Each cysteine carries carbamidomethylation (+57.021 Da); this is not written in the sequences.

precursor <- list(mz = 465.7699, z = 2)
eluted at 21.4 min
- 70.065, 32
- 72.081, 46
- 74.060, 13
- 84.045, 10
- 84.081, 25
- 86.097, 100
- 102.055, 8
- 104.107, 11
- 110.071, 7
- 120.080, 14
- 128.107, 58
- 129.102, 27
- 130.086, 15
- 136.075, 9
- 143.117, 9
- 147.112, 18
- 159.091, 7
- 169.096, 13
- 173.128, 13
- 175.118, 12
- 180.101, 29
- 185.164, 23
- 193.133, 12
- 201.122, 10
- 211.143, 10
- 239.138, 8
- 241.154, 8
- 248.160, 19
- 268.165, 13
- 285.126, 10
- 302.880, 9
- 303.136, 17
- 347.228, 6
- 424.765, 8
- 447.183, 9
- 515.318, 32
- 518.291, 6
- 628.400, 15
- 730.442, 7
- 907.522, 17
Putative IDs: {"[Acetyl]-LM[Oxidation]IPAVTK": 0.85, "anything else": 0.15}
PTMs: acetylation on the N-terminus and oxidation on M2
Elemental formula: C42H75N9O12S
Calculated monoisotopic mass: 929.5256 Da
Error: -0.4 ppm
Intensity explained: 68%
Cleavages seen: 5 of 7
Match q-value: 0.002
Protein match: Titin (Ttn, A2ASS6)
Residues: 65-72
Residues the ladder does not order: L1-M2, P4-A5
Annotated peaks: 147.11 is y(1), 248.16 is y(2), 347.23 is y(3), 515.32 is y(5), 628.40 is y(6), 303.14 is b(2), 129.10 is y(1)-H2O, 130.09 is y(1)-NH3, 201.12 is y(4)-NH3^2, 239.14 is b(2)-CH4SO, 285.13 is b(2)-H2O, 128.11 is a(1), 169.10 is int PA, 211.14 is int IP, 268.17 is int PAV, 70.07 is Imm-P, 72.08 is Imm-V, 74.06 is Imm-T, 84.08 is Imm-K-NH3, 86.10 is Imm-L/I

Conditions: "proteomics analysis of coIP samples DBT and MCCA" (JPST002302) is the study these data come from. Organism: Mus musculus. Experimental condition: genotype: wild type; treatment: anti-MCCA antibody pull-down. Proteins were proteolysed with trypsin. The fragmentation method was HCD, and the measurements were made on Q Exactive.